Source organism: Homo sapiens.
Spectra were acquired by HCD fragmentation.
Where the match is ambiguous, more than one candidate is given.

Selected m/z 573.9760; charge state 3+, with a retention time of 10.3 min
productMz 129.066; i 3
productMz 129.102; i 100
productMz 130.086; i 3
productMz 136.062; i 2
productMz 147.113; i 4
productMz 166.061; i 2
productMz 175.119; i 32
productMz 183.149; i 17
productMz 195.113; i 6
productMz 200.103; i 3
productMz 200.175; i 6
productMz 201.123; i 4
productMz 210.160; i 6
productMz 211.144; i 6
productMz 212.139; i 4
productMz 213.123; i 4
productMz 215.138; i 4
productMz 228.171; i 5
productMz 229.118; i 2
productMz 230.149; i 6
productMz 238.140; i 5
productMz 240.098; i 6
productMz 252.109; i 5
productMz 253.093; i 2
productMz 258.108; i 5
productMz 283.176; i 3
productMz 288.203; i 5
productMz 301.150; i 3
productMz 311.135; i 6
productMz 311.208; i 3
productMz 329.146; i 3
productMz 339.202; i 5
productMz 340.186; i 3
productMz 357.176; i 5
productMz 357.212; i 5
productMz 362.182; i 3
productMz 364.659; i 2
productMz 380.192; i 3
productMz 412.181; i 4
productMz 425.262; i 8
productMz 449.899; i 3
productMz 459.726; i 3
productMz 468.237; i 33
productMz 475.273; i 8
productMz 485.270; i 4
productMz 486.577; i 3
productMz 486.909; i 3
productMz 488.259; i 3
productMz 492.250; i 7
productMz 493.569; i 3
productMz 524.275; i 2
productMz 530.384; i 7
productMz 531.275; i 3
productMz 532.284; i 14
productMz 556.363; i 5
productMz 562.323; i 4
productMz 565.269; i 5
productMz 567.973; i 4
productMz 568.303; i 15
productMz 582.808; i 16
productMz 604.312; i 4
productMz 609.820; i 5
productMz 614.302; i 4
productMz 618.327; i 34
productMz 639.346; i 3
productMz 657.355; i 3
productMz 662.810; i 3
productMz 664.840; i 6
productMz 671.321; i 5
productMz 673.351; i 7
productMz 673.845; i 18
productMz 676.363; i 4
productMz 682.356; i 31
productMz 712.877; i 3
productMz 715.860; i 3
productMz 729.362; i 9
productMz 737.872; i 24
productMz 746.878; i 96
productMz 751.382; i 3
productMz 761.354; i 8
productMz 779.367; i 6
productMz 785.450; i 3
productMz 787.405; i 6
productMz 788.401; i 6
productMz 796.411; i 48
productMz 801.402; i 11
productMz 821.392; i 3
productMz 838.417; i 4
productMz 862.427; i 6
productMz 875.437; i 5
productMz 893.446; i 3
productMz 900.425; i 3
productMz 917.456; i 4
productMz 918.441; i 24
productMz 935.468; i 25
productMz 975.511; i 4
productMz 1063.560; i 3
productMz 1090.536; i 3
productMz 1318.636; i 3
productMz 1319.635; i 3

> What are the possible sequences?
KVEQATKPSFESGRR [0.99]

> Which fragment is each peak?
746.88 (y(13)++); 796.41 (y(14)++); 618.33 (y(11)++); 468.24 (y(8)++); 175.12 (y(1)); 682.36 (y(12)++); 935.47 (y(8)); 918.44 (y(8)-NH3); 737.87 (y(13)-H2O++); 673.85 (y(12)-NH3++); 582.81 (y(10)++); 568.30 (precursor-NH3+++); 532.28 (y(9)++); 475.27 (y(4)); 673.35 (y(12)-H2O++); 311.14 (EQA-H2O internal); 210.16 (b(2)-H2O); 230.15 (TK internal); 240.10 (EQ-H2O internal); 787.41 (y(14)-H2O++); 211.14 (b(2)-NH3); 200.18 (a(2)); 339.20 (b(3)-H2O); 357.21 (b(3)); 238.14 (y(4)++); 258.11 (EQ internal); 609.82 (y(11)-NH3++); 228.17 (b(2)); 357.18 (VEQ internal); 917.46 (y(8)-H2O); 838.42 (y(7)); 201.12 (VE-CO internal); 567.97 (precursor-H2O+++); 604.31 (y(5)); 212.14 (TK-H2O internal); 485.27 (b(4)); 329.15 (EQA internal); 821.39 (y(7)-NH3); 340.19 (b(3)-NH3); 751.38 (y(6)); 459.73 (y(8)-NH3++); 301.15 (QAT internal); 657.36 (b(6)); 785.45 (b(7)); 200.10 (QA internal); 1063.56 (y(9)); 531.28 (y(14)+++); 639.35 (b(6)-H2O); 229.12 (VE internal)